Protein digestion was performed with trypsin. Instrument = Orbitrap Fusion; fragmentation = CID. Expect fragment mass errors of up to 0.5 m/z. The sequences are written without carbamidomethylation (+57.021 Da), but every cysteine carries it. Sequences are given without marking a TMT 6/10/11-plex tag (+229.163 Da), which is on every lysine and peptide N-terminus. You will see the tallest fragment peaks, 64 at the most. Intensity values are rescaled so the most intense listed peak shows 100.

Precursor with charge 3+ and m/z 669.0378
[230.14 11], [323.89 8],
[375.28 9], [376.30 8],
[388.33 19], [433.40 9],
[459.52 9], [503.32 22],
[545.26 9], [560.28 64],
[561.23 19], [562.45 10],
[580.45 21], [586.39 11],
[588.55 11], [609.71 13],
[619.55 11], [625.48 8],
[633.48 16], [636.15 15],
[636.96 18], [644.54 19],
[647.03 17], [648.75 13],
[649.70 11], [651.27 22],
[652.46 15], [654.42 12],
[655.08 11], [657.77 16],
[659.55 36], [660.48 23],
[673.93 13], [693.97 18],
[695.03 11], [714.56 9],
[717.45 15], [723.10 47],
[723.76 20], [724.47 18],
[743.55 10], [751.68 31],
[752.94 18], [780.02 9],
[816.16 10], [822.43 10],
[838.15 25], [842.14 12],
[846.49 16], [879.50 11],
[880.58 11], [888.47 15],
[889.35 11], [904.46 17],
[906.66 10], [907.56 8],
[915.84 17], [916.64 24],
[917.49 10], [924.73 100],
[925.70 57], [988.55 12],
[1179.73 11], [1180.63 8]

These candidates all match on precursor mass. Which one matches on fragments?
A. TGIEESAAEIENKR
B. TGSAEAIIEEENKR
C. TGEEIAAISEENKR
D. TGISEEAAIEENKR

Choice D, TGISEEAAIEENKR. Matching the b and y ions to the spectrum gives 11 for A, 5 for B, 6 for C and 14 for D.

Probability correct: 99%
Peak annotations:
mz,ion
323.89,y3++
388.33,b2
459.52,b7++
545.26,y7++
580.45,y8++
588.55,b4
717.45,b5
752.94,y11++
838.15,y13++
846.49,b6
904.46,y5
988.55,b8